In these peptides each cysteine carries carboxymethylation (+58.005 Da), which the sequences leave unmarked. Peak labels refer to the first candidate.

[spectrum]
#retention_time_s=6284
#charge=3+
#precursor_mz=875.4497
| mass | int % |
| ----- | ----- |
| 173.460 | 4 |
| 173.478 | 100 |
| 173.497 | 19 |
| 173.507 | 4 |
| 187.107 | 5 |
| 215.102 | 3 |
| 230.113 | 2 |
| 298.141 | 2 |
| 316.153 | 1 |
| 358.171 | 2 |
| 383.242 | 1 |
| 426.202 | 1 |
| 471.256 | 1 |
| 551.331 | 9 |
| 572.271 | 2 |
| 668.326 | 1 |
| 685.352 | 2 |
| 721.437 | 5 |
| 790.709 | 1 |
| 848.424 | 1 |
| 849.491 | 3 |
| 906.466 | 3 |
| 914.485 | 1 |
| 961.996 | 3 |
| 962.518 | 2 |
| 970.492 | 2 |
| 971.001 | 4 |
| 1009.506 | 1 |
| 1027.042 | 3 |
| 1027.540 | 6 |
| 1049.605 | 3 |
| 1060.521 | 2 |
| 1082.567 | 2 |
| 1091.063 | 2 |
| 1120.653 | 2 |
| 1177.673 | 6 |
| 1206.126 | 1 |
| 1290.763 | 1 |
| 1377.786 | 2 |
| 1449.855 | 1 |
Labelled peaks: 383.242 = y3 +HVK | 551.331 = y5 +PA | 721.437 = y7 +GL | 849.491 = y8 +Q | 1049.605 = y10 +SL | 1120.653 = y11 +A | 1177.673 = y12 +G | 1290.763 = y13 +L | 1377.786 = y14 +S | 906.466 = y18^2 | 970.492 = y19^2 +Q | 1027.042 = y20^2 +L | 1091.063 = y21^2 +Q | 215.102 = b2 +DV | 316.153 = b3 +T | 572.271 = b5 +QQ | 685.352 = b6 +L | 961.996 = y19-NH3^2 | 1082.567 = y21-NH3^2 | 298.141 = b3-H2O | 426.202 = b4-H2O | 668.326 = b6-NH3 | 187.107 = a2 | 358.171 = internal TQQ | 471.256 = internal TQQL | 971.001 = y19^2 isotope | 1027.540 = y20^2 isotope
Match: DVTQQLQTTCASLGASLQGLPAHVK
How sure: 99%
Mods: only the fixed ones
Matched intensity: 35%
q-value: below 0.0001

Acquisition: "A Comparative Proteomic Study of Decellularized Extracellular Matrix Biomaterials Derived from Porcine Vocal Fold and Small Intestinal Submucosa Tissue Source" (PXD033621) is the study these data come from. The origin of the sample is Sus scrofa. Sample conditions: material: vocal fold; treatment: decellularized. Cleavage enzyme: trypsin. The instrument was Orbitrap Fusion.